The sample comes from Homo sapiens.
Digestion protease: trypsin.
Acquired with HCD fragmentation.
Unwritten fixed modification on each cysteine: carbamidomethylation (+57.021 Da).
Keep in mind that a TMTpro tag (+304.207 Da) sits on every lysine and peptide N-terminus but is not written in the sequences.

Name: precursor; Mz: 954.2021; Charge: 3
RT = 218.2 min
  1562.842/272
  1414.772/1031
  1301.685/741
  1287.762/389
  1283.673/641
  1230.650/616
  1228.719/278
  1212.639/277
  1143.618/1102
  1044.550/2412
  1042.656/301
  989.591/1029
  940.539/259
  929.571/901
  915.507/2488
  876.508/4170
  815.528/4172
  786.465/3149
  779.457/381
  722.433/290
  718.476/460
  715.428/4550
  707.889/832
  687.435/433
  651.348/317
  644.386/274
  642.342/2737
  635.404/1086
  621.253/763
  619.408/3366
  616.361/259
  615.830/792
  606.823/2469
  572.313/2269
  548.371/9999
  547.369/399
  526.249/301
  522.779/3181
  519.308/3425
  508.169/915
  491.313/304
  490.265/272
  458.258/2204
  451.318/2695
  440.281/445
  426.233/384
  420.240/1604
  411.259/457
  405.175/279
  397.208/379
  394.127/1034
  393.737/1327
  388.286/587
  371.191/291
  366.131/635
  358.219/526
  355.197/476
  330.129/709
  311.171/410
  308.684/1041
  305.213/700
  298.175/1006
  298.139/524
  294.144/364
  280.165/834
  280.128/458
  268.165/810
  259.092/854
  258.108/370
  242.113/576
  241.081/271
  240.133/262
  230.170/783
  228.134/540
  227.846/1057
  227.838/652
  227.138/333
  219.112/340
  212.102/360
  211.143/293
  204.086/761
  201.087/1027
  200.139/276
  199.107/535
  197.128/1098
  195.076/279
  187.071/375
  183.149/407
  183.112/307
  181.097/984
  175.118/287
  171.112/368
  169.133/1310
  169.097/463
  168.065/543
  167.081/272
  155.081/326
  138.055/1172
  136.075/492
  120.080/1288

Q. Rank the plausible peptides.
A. {"DVPVAEEVSALFAGELNPVAPK": 0.99}

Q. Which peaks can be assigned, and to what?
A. {"548.371": "y2", "715.428": "b4", "815.528": "y5", "519.308": "b2", "619.408": "y3", "786.465": "b5", "451.318": "y1", "915.507": "b6", "1044.550": "b7", "420.240": "b1", "169.133": "int(VP-CO)", "120.080": "F immonium", "1143.618": "b8", "197.128": "int(VP)", "1414.772": "b11", "201.087": "int(AE)", "929.571": "y6", "259.092": "int(EE)", "268.165": "int(PVA)", "1301.685": "b10", "330.129": "int(AEE)", "305.213": "whole tag", "1283.673": "b10-H2O", "1230.650": "b9", "228.134": "int(LN)", "169.097": "int(AP)", "718.476": "y4", "687.435": "a4", "311.171": "int(NPV)", "397.208": "int(PVAE)", "187.071": "int(GE)", "258.108": "int(AGE)", "171.112": "int(VA)", "212.102": "int(NP)", "219.112": "int(FA)", "491.313": "a2", "1042.656": "y7", "526.249": "int(PVAEE)", "371.191": "int(AGEL)", "405.175": "int(FAGE)", "1228.719": "y9", "1212.639": "b9-H2O", "200.139": "int(LN-CO)", "241.081": "int(EE-H2O)", "616.361": "b3"}

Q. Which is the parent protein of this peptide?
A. AP-3 complex subunit delta-1 (AP3D1, O14617), residues 589 to 610.